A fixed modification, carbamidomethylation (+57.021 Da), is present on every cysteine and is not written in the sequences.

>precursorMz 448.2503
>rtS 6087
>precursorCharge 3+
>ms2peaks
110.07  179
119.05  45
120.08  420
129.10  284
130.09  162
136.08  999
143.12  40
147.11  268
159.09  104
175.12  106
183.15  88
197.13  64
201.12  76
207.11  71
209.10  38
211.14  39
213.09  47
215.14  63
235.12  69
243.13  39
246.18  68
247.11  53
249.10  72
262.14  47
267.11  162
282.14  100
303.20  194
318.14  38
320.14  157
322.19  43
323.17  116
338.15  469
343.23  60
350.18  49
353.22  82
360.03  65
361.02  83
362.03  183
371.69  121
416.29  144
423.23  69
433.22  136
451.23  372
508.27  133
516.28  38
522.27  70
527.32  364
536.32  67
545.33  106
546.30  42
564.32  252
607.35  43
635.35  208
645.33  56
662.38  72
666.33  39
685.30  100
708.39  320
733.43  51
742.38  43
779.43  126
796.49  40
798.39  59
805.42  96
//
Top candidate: EHALLAYT[Formyl]LGVK
Posterior probability: 90%
Elemental formula: C62H99N15O18
Calculated monoisotopic mass: 1341.7293 Da
Error: -0.1 ppm
Intensity explained: 65%
Cleavages seen: 11 of 11
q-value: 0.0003
Neutral mass: 1341.729 Da
Order not fixed by the main ion series: none
Fragment assignments:
imm. H 110.07
y1-H2O 129.10
y1-NH3 130.09
imm. Y 136.08
y1 147.11
int(HA) 209.10
int(T[Formyl]L-CO) 215.14
int(T[Formyl]L) 243.13
y2 246.18
b2-H2O 249.10
b2 267.11
y3 303.20
b3-H2O 320.14
int(HAL) 322.19
b3 338.15
y4 416.29
a4 423.23
b4-H2O 433.22
b4 451.23
y5-H2O 527.32
a5 536.32
y5 545.33
b5-H2O 546.30
b5 564.32
y11++ 607.35
b6 635.35
y6 708.39
y7 779.43

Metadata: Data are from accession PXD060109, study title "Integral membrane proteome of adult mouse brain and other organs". The sample material stems from Mus musculus. Sample details: genotype: wild type; material: spleen; extract: integral membrane fraction (carbonate-extracted); time: adult. Proteins were cut into peptides with trypsin.